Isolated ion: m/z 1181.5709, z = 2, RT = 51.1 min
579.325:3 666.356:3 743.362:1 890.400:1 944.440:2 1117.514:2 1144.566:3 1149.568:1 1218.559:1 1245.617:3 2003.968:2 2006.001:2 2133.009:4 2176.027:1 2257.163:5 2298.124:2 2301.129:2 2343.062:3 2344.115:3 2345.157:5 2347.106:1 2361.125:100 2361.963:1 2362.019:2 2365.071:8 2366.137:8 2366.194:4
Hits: {"VEEGSLQM[+15.9949]QVTSLDYSSFLGR": "probable"}
Modified residues: oxidation on M8
Elemental formula: C101H160N26O37S
Monoisotopic mass: 2361.1158 Da
Mass error: +4.8 ppm
Matched intensity: 11%
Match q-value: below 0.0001
Protein: Large ribosomal subunit assembly factor BipA (typA, A0A3M7L8W5)
Residues: 197-217
Organism: Chryseobacterium nematophagum
Observed mass: 2361.127 Da
Labelled peaks: 579.325 = y5, 666.356 = y6, 944.440 = y8, 1144.566 = y10, 1245.617 = y11, 743.362 = b7, 890.400 = b8, 1117.514 = b10, 1218.559 = b11, 1149.568 = prec-CH4SO²⁺

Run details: Sample source (organism): Chryseobacterium nematophagum. Experimental condition: material: culture supernatant (secreted proteins); time: overnight culture; extract: TCA precipitation. Protease used: trypsin. The instrument in this experiment was timsTOF HT.